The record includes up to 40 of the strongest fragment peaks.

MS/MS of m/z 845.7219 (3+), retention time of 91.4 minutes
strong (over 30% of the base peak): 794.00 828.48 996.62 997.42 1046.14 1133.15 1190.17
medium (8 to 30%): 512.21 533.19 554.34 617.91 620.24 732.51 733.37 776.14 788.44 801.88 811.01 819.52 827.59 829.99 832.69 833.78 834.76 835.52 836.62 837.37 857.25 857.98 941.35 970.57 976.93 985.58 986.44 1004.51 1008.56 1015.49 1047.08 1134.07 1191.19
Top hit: GVNC(pam)VDYYSGGDKPYLISGADDR, 90%
Mods: propionamide on C4
Elemental formula: C109H163N29O39S
Bonds covered: 10 of 22
Measured neutral mass: 2534.144 Da
Peaks accounted for: y5 533.19, y11²⁺ 617.91, y6 620.24, y14²⁺ 732.51, y7 733.37, y15²⁺ 776.14, y21³⁺ 794.00, b8 985.58, b8 M+1 986.44, y18²⁺ 996.62, y19²⁺ 1046.14, y20²⁺ 1133.15, y21²⁺ 1190.17

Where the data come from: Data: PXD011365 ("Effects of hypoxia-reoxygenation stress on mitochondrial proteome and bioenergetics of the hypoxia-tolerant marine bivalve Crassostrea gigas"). Source species: Magallana gigas. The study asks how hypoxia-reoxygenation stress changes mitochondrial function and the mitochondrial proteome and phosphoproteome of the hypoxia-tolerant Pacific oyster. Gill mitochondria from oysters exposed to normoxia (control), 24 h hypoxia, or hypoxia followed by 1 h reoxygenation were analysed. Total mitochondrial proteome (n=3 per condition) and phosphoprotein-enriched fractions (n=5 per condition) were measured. The proteins underwent trypsin digestion. Peptides were fragmented with CID. Fragment masses are of low resolution, good to about 0.5 m/z.